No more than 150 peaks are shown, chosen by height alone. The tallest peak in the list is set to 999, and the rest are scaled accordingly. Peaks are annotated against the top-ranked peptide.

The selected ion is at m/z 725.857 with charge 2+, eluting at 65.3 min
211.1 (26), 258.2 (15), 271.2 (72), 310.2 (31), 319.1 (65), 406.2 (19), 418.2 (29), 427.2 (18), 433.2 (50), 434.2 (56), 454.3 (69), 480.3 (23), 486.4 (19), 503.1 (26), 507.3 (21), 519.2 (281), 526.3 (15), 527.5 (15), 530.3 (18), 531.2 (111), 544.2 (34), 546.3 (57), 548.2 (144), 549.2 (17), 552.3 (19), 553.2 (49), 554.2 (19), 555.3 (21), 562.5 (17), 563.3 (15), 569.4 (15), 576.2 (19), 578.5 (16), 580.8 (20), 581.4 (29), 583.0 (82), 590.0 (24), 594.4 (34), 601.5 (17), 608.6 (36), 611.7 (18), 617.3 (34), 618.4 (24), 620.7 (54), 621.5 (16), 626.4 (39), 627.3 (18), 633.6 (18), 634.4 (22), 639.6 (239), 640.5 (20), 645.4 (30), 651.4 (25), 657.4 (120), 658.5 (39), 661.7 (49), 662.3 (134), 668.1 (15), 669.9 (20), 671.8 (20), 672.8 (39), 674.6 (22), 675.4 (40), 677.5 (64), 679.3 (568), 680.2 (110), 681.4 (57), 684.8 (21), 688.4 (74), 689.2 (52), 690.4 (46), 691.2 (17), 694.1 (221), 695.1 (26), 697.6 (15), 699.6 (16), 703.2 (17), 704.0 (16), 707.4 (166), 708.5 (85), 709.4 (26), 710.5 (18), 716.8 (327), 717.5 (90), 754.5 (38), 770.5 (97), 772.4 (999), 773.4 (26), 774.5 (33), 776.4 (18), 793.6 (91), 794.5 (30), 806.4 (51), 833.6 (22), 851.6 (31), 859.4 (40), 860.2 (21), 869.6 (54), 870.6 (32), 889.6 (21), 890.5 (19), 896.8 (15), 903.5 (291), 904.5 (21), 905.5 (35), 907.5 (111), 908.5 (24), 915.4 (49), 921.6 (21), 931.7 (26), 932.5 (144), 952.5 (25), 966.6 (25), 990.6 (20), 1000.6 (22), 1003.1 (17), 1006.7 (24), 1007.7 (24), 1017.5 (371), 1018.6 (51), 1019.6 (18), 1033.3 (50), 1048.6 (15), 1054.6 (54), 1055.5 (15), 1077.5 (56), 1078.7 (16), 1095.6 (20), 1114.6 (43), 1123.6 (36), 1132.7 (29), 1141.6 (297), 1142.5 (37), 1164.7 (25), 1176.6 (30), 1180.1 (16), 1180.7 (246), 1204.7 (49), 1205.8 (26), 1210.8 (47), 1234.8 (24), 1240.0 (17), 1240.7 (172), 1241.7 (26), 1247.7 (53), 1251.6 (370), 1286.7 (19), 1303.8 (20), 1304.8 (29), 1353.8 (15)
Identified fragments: 271.2 (b3), 319.1 (y3), 418.2 (y4), 434.2 (b4), 519.2 (y5), 531.2 (b5-NH3), 548.2 (b5), 549.2 (b5 iso1), 651.4 (a6), 657.4 (y7-H2O), 662.3 (b6-NH3), 675.4 (y7), 679.3 (b6), 680.2 (b6 iso1), 716.8 (precursor-H2O++), 754.5 (y8-H2O), 772.4 (y8), 773.4 (y8 iso1), 903.5 (y9), 915.4 (b9-NH3), 932.5 (b9), 1000.6 (y10-NH3), 1017.5 (y10), 1018.6 (y10 iso1), 1114.6 (b11-H2O), 1180.7 (y11), 1247.7 (b12), 1251.6 (y12)
Putative IDs:
#1 [Carbamidomethyl]-AAAYNMPGVTVDGK (tentative, 60%)
Observed mass: 1449.699 Da

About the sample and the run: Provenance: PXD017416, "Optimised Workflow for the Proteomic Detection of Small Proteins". Material from Bacillus subtilis subsp. subtilis str. 168 was analysed. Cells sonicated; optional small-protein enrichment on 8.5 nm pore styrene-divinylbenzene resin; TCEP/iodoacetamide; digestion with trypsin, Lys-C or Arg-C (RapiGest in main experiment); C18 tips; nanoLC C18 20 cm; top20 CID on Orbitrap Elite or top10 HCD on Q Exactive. The sample: strain: 168 trp+; material: cells; extract: trypsin digest; method: LTQ Orbitrap Elite, CID. Proteolysis was carried out with trypsin. Fragmentation was carried out by CID. MS2 resolution: low (0.5 m/z tolerance).